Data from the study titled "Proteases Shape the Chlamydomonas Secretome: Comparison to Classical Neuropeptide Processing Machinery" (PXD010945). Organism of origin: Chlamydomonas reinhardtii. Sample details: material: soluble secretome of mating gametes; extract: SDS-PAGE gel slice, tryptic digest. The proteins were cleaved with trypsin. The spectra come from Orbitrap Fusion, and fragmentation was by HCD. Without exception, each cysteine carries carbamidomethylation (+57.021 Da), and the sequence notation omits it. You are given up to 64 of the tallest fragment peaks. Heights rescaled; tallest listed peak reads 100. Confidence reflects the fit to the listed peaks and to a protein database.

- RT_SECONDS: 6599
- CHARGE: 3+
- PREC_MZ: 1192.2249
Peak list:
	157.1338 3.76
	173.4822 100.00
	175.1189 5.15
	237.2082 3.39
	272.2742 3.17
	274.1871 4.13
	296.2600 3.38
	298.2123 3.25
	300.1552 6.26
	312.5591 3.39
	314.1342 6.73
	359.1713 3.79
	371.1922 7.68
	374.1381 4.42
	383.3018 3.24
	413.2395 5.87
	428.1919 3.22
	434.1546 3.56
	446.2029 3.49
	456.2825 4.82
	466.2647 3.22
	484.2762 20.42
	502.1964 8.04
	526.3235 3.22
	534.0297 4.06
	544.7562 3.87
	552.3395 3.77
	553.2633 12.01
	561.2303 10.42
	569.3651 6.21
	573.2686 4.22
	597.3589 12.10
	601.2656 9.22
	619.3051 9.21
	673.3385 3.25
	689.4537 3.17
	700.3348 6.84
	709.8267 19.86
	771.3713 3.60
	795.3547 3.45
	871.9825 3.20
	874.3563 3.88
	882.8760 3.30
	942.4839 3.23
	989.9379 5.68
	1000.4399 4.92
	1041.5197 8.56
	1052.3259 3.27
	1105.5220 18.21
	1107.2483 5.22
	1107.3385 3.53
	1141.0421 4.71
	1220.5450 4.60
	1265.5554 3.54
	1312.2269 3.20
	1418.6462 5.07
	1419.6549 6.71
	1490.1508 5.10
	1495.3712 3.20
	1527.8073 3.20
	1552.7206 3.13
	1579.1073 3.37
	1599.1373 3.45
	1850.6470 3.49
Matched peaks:
175.1189	y1 +R
274.1871	y2 +V
619.3051	y5 +SEE
1105.5220	y9
553.2633	y9++
1220.5450	y10 +D
1418.6462	y12 +PT
709.8267	y12++
989.9379	y17++
371.1922	b4
484.2762	b5 +L
597.3589	b6 +L
1041.5197	y9-CH4SO
466.2647	b5-H2O
157.1338	a2
456.2825	a5
569.3651	a6
300.1552	internal LAD
314.1342	internal DPT
359.1713	internal PFN
374.1381	internal PEM[Oxidation]
413.2395	internal LADL
446.2029	internal PFNS
502.1964	internal PEM[Oxidation]Q
561.2303	internal PFNSD
601.2656	internal PEM[Oxidation]QV
700.3348	internal PEM[Oxidation]QVV
1419.6549	y12 isotope
Best candidate: ALADLLPEM[Oxidation]QVVANDPFNSDPTDPELM[Oxidation]SEEVR, probability 0.90
Modifications: oxidation on M9 and oxidation on M27
Elemental formula: C152H240N38O57S2
Monoisotopic mass: 3573.6491 Da
Precursor error: +1.1 ppm
Explained intensity: 50%
Bonds covered: 10 of 31
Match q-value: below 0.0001